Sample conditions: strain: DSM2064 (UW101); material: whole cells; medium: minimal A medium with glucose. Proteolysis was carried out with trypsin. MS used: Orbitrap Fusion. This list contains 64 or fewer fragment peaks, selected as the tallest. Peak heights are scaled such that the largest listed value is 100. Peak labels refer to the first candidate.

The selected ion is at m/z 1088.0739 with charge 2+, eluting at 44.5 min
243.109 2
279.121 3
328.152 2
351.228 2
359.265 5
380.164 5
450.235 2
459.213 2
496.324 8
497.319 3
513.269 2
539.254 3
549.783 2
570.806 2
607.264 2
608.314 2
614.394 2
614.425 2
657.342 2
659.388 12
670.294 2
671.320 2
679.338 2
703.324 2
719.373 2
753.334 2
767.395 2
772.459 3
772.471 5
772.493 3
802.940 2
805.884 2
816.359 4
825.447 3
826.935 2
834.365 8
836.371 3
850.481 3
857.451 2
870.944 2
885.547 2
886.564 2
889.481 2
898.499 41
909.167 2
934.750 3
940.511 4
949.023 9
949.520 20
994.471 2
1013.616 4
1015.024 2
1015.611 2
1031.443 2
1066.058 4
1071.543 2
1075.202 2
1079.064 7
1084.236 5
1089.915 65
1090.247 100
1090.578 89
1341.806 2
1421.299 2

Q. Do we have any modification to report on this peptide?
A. No, there is none to report.

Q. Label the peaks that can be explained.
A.
ion	m/z
internal TPE	328.152
y3	359.265
b3	380.164
y4	496.324
y5	659.388
y6	772.471
b7-H2O	816.359
b7	834.365
y7	885.547
y15^2	898.499
y16-NH3^2	940.511
y16^2	949.023
y8	1013.616
b17^2	1015.024
b9-H2O	1031.443
p-H2O^2	1079.064

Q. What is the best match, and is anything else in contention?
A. MFTPEDITNLQLIYHLVK
Certainty: very strong
Not ruled out: -

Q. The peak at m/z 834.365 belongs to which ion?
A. Peak m/z 834.365 -> b7: the first 7 residues (MFTPEDI), charge 1+.